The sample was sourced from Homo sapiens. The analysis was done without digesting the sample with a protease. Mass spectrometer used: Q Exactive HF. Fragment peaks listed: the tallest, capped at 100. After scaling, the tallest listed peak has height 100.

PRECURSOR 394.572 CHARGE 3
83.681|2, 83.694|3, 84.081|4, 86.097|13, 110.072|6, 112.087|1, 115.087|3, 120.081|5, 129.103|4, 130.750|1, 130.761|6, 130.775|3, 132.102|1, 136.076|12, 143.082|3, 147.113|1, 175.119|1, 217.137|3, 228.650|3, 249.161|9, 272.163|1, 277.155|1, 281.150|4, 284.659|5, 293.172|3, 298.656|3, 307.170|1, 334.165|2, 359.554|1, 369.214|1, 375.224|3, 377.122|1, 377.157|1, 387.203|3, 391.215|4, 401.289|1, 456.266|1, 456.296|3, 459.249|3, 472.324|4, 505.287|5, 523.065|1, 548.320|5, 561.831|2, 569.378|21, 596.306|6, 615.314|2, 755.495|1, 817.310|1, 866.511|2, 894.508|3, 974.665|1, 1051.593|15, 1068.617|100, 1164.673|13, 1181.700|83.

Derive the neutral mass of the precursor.
Multiplying (m/z − 1.00728) by 3 gives a neutral mass of 1180.694 Da.

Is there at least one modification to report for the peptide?
Modifications to report: none.

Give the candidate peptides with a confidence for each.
{"RRYHPALRL": "99%"}

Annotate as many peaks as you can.
86.097	imm(L/I)
110.072	imm(H)
112.087	imm(R-NH3)
132.102	y1
136.076	imm(Y)
298.656	b4-NH3++
307.170	b4++
391.215	b6++
401.289	y3
459.249	b3-NH3
472.324	y4
569.378	y5
596.306	b4-NH3
866.511	a7
894.508	b7
1181.700	prec

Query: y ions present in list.
y1, y3, y4 and y5.

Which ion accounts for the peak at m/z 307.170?
What appears at m/z 307.170 is b4++, namely the first 4 residues (RRYH), charge 2+.

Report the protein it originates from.
Chondroitin sulfate synthase 2 (CHPF, Q8IZ52), residues 435 to 443.